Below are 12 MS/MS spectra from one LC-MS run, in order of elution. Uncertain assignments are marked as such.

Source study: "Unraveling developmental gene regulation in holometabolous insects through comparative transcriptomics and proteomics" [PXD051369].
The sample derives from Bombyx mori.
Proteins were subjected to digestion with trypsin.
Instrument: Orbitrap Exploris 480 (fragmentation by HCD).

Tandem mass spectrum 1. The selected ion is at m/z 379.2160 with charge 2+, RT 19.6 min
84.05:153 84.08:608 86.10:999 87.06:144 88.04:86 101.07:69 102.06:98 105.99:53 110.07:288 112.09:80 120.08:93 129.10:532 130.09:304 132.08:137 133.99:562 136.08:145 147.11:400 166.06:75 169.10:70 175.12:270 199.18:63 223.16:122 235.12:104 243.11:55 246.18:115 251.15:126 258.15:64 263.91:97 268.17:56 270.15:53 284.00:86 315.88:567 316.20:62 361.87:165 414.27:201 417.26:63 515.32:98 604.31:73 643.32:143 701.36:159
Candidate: NQTPAVK, 60%
Peak identities:
84.05 153 Imm-Q-17
84.08 608 Imm-K-17
86.10 999 unassigned
87.06 144 a1
88.04 86 unassigned
101.07 69 Imm-Q
102.06 98 unassigned
105.99 53 unassigned
110.07 288 unassigned
112.09 80 unassigned
120.08 93 unassigned
129.10 532 y1-18
130.09 304 y1-17
132.08 137 unassigned
133.99 562 unassigned
136.08 145 unassigned
147.11 400 y1
166.06 75 unassigned
169.10 70 unassigned
175.12 270 unassigned
199.18 63 unassigned
223.16 122 unassigned
235.12 104 unassigned
243.11 55 b2
246.18 115 y2
251.15 126 unassigned
258.15 64 unassigned
263.91 97 unassigned
268.17 56 unassigned
270.15 53 unassigned
284.00 86 unassigned
315.88 567 unassigned
316.20 62 unassigned
361.87 165 unassigned
414.27 201 y4
417.26 63 unassigned
515.32 98 y5
604.31 73 unassigned
643.32 143 unassigned
701.36 159 unassigned

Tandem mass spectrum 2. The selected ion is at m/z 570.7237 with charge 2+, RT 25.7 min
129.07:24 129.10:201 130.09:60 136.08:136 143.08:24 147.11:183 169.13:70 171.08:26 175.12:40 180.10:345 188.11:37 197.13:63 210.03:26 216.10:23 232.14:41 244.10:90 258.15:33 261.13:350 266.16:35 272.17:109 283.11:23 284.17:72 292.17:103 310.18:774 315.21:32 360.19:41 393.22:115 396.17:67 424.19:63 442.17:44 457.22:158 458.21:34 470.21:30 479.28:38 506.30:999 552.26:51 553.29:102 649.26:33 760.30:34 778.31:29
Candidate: unknown

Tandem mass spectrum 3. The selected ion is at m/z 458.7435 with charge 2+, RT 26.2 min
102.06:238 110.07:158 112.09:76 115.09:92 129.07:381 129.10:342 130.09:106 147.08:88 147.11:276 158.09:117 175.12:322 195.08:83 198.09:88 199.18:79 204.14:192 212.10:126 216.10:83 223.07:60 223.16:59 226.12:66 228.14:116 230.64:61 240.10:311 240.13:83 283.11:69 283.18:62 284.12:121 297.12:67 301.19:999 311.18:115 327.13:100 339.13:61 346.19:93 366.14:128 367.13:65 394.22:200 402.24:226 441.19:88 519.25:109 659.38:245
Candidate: EQGSLTPGK, 98%
Modifications: none; Elemental formula: C38H65N11O15; Error: +6.9 ppm
Peak identities:
102.06 238 a1
110.07 158 unassigned
112.09 76 unassigned
115.09 92 unassigned
129.07 381 unassigned
129.10 342 y1-18
130.09 106 y1-17
147.08 88 unassigned
147.11 276 y1
158.09 117 unassigned
175.12 322 unassigned
195.08 83 unassigned
198.09 88 unassigned
199.18 79 unassigned
204.14 192 y2
212.10 126 unassigned
216.10 83 unassigned
223.07 60 unassigned
223.16 59 unassigned
226.12 66 unassigned
228.14 116 unassigned
230.64 61 unassigned
240.10 311 b2-18
240.13 83 unassigned
283.11 69 unassigned
283.18 62 y3-18
284.12 121 unassigned
297.12 67 b3-18
301.19 999 y3
311.18 115 unassigned
327.13 100 unassigned
339.13 61 unassigned
346.19 93 unassigned
366.14 128 unassigned
367.13 65 unassigned
394.22 200 y8^2
402.24 226 y4
441.19 88 unassigned
519.25 109 unassigned
659.38 245 y7

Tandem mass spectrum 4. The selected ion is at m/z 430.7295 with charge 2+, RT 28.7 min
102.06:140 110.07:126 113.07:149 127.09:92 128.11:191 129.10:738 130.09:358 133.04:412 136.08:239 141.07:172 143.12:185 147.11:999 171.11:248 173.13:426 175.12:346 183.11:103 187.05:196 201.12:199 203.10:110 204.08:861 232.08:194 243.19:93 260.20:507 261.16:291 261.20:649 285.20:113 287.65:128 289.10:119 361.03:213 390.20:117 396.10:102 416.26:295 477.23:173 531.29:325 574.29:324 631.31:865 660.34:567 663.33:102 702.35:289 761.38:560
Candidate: VTEDLQR, 90%
Modifications: none; Elemental formula: C35H61N11O14; Error: +5.2 ppm
Peak identities:
102.06 140 Imm-E
110.07 126 unassigned
113.07 149 unassigned
127.09 92 unassigned
128.11 191 unassigned
129.10 738 unassigned
130.09 358 unassigned
133.04 412 unassigned
136.08 239 unassigned
141.07 172 unassigned
143.12 185 unassigned
147.11 999 unassigned
171.11 248 unassigned
173.13 426 a2
175.12 346 y1
183.11 103 b2-18
187.05 196 unassigned
201.12 199 b2
203.10 110 unassigned
204.08 861 unassigned
232.08 194 unassigned
243.19 93 unassigned
260.20 507 unassigned
261.16 291 unassigned
261.20 649 unassigned
285.20 113 unassigned
287.65 128 unassigned
289.10 119 unassigned
361.03 213 unassigned
390.20 117 unassigned
396.10 102 unassigned
416.26 295 y3
477.23 173 unassigned
531.29 325 y4
574.29 324 unassigned
631.31 865 unassigned
660.34 567 y5
663.33 102 unassigned
702.35 289 unassigned
761.38 560 y6

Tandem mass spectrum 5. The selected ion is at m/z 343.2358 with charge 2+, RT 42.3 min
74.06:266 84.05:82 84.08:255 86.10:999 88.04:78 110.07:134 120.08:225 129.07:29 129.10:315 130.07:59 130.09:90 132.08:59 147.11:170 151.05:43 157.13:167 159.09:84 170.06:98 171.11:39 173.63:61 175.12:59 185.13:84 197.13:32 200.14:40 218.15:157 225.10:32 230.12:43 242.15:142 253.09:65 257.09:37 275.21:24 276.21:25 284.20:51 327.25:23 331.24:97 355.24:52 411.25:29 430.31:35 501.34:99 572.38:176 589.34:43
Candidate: IAAVIAK, 50% / LAAVIAK, 50%
I/L variants: identical fragment masses.
Peak identities for the first candidate:
74.06 266 unassigned
84.05 82 unassigned
84.08 255 Imm-K-17
86.10 999 Imm-L/I
88.04 78 unassigned
110.07 134 unassigned
120.08 225 unassigned
129.07 29 unassigned
129.10 315 y1-18
130.07 59 unassigned
130.09 90 y1-17
132.08 59 unassigned
147.11 170 y1
151.05 43 unassigned
157.13 167 a2
159.09 84 unassigned
170.06 98 unassigned
171.11 39 int. AV
173.63 61 unassigned
175.12 59 unassigned
185.13 84 b2
197.13 32 unassigned
200.14 40 y2-18
218.15 157 y2
225.10 32 unassigned
230.12 43 unassigned
242.15 142 int. AAV
253.09 65 unassigned
257.09 37 unassigned
275.21 24 unassigned
276.21 25 unassigned
284.20 51 int. AVI
327.25 23 unassigned
331.24 97 y3
355.24 52 b4
411.25 29 unassigned
430.31 35 y4
501.34 99 y5
572.38 176 y6
589.34 43 unassigned

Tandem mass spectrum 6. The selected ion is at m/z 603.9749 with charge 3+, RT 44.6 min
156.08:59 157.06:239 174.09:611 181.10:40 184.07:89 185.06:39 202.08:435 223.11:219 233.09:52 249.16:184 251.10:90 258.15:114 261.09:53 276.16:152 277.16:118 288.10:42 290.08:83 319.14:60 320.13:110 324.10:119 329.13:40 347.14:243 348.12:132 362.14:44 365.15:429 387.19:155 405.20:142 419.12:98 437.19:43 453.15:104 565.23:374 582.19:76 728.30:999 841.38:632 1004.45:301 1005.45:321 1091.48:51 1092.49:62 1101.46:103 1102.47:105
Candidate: no reliable match
Several fragments fit a peptide of similar m/z: NSYIYC(+57.02)EEK, 2+, precursor 603.26. Ions: b2 202.08, y2 276.16, b3 365.15, y3 405.20, y4 565.23, y5 728.30, y6 841.38, y7 1004.45

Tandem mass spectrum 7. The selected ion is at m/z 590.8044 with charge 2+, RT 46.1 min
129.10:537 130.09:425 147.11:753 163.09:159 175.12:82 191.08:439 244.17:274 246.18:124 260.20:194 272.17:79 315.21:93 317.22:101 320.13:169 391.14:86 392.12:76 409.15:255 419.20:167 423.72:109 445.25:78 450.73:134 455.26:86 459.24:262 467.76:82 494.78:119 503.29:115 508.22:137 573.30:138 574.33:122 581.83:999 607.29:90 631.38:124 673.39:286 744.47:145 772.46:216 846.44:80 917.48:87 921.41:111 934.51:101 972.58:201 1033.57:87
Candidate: DYDRKNELK, 80%
Peak identities:
129.10 537 y1-18
130.09 425 y1-17
147.11 753 y1
163.09 159 unassigned
175.12 82 unassigned
191.08 439 unassigned
244.17 274 unassigned
246.18 124 unassigned
260.20 194 y2
272.17 79 unassigned
315.21 93 unassigned
317.22 101 unassigned
320.13 169 unassigned
391.14 86 unassigned
392.12 76 unassigned
409.15 255 unassigned
419.20 167 unassigned
423.72 109 unassigned
445.25 78 unassigned
450.73 134 unassigned
455.26 86 unassigned
459.24 262 unassigned
467.76 82 unassigned
494.78 119 unassigned
503.29 115 y4
508.22 137 unassigned
573.30 138 unassigned
574.33 122 unassigned
581.83 999 unassigned
607.29 90 unassigned
631.38 124 y5
673.39 286 unassigned
744.47 145 unassigned
772.46 216 unassigned
846.44 80 unassigned
917.48 87 unassigned
921.41 111 b7
934.51 101 unassigned
972.58 201 unassigned
1033.57 87 unassigned

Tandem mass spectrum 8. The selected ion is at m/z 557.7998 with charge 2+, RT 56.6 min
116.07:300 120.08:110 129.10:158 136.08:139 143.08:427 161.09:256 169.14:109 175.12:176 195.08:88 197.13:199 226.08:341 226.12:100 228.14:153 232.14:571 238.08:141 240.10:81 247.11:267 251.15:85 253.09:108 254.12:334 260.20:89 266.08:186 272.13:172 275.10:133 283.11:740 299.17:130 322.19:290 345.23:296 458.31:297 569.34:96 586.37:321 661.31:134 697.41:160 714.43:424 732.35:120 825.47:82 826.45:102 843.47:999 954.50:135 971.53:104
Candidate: unknown

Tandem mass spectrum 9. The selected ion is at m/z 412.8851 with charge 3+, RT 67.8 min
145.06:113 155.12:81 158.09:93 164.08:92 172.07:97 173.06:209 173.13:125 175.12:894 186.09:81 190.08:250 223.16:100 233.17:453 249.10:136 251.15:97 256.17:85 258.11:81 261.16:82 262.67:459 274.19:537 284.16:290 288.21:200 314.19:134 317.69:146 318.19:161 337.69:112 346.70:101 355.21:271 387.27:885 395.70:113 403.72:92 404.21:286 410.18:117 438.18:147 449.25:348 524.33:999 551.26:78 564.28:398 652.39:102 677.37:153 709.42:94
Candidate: unassigned

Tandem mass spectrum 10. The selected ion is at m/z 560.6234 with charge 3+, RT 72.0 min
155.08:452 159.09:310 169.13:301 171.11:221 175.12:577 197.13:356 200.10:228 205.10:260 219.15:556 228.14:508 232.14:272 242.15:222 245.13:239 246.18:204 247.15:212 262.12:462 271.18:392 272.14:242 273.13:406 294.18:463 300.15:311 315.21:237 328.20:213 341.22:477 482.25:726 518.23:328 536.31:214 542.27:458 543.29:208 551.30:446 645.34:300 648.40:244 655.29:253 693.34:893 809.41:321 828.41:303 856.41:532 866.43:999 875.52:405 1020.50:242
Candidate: no confident match

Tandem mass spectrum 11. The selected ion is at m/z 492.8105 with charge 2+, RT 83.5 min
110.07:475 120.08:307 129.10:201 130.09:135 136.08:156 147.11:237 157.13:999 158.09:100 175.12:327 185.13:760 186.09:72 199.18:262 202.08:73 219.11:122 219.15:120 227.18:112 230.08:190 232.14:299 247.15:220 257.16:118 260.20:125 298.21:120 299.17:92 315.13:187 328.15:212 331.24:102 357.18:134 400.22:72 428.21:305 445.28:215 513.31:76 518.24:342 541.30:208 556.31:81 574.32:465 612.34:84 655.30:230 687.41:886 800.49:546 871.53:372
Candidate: LAILENAIK, 99%
Modifications: none; Elemental formula: C45H81N11O13; Error: +5.0 ppm
Peak identities:
110.07 475 unassigned
120.08 307 unassigned
129.10 201 y1-18
130.09 135 y1-17
136.08 156 unassigned
147.11 237 y1
157.13 999 a2
158.09 100 int. NA-28
175.12 327 unassigned
185.13 760 b2
186.09 72 int. NA
199.18 262 int. IL-28
202.08 73 unassigned
219.11 122 unassigned
219.15 120 unassigned
227.18 112 int. IL
230.08 190 unassigned
232.14 299 unassigned
247.15 220 unassigned
257.16 118 unassigned
260.20 125 y2
298.21 120 b3
299.17 92 int. NAI
315.13 187 int. ENA
328.15 212 unassigned
331.24 102 y3
357.18 134 int. LEN
400.22 72 unassigned
428.21 305 unassigned
445.28 215 y4
513.31 76 unassigned
518.24 342 unassigned
541.30 208 unassigned
556.31 81 y5-18
574.32 465 y5
612.34 84 unassigned
655.30 230 unassigned
687.41 886 y6
800.49 546 y7
871.53 372 y8

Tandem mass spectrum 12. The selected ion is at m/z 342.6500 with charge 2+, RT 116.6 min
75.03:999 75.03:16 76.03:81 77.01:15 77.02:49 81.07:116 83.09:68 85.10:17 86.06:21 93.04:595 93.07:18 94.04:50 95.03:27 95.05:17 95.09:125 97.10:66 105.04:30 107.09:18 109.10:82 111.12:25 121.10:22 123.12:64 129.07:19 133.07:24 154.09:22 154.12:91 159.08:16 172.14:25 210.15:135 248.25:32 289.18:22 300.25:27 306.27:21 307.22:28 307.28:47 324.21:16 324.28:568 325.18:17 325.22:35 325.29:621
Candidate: no reliable match